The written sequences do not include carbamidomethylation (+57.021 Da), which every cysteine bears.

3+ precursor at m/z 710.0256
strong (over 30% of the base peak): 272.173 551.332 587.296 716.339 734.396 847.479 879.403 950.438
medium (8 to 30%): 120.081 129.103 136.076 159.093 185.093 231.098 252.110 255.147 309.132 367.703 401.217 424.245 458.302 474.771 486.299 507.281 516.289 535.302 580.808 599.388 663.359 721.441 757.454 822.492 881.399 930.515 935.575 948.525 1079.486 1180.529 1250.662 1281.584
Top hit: NHGILQALTTEAYEWEPR
Match probability: 0.99
Other candidates: none
Modifications: none
Error: +7.7 ppm
Share of listed intensity explained: 70%
From protein: ELMO domain-containing protein 3 (ELMOD3, Q96FG2)
Residues: 49-66
Species: Homo sapiens
Measured neutral mass: 2127.055 Da
Order not fixed by the main ion series: N1-H2, P17-R18
Identified fragments: [(136.076, "immonium Y"), (159.093, "immonium W"), (231.098, "int TE"), (252.110, "b2"), (255.147, "y2-NH3"), (272.173, "y2"), (309.132, "b3"), (367.703, "b7++"), (401.217, "y3"), (424.245, "b8++"), (474.771, "b9++"), (516.289, "b10-H2O++"), (535.302, "b5"), (580.808, "b11-H2O++"), (587.296, "y4"), (663.359, "b6"), (716.339, "y5"), (734.396, "b7"), (847.479, "b8"), (879.403, "y6"), (930.515, "b9-H2O"), (948.525, "b9"), (950.438, "y7"), (1079.486, "y8"), (1180.529, "y9"), (1281.584, "y10")]

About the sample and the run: The sample comes from Homo sapiens. Enzyme used for proteolysis: trypsin. Fragmentation by HCD.